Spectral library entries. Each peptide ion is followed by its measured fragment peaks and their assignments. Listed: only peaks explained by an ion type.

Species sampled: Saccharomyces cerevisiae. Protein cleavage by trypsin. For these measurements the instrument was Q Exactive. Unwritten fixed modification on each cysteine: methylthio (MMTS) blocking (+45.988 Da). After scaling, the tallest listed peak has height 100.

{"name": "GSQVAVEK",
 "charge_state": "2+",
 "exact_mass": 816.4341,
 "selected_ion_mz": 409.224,
 "ions": [[60.045, 9, "immonium S"], [72.081, 28, "immonium V"], [84.045, 10, "immonium E-18"], [84.081, 11, "immonium K-17"], [101.071, 100, "immonium Q"], [117.066, 36, "a2"], [127.050, 12, "b2-18"], [129.102, 42, "y1-18"], [130.086, 22, "y1-17"], [145.061, 25, "b2"], [147.113, 27, "y1"], [171.113, 17, "internal VA"], [216.098, 8, "internal SQ"], [255.108, 12, "b3-18"], [258.145, 24, "y2-18"], [273.121, 7, "b3"], [276.156, 45, "y2"], [299.171, 6, "internal QVA"], [328.192, 27, "y6-18^2+"], [375.224, 32, "y3"], [400.222, 6, "prec-18^2+"], [446.260, 69, "y4"], [545.329, 76, "y5"], [656.360, 32, "y6-17"], [673.384, 18, "y6"]]}
ID confidence: confident

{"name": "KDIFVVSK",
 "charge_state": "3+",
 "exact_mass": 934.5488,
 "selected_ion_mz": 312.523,
 "ions": [[72.081, 100, "immonium V"], [74.060, 2, "y1^2+"], [84.081, 47, "immonium K-17"], [86.097, 46, "immonium L/I"], [88.040, 1, "immonium D"], [101.107, 6, "a1"], [120.081, 63, "immonium F"], [129.102, 28, "y1-18"], [130.086, 15, "y1-17"], [147.112, 24, "y1"], [159.112, 3, "internal VS-28"], [171.148, 3, "internal VV-28"], [187.107, 3, "internal VS"], [199.143, 3, "internal VV"], [216.133, 10, "a2"], [217.117, 1, "y2-17"], [226.119, 7, "b2-18"], [227.101, 4, "b2-17"], [233.165, 2, "internal IF-28"], [234.144, 43, "y2"], [244.128, 16, "b2"], [261.157, 2, "internal IF"], [315.201, 1, "y3-18"], [329.216, 2, "a3"], [333.212, 26, "y3"], [339.204, 5, "b3-18"], [357.211, 15, "b3"], [376.184, 1, "internal DIF"], [432.281, 5, "y4"], [476.286, 6, "a4"], [486.269, 4, "b4-18"], [504.279, 14, "b4"], [603.348, 3, "b5"]]}
ID confidence: confident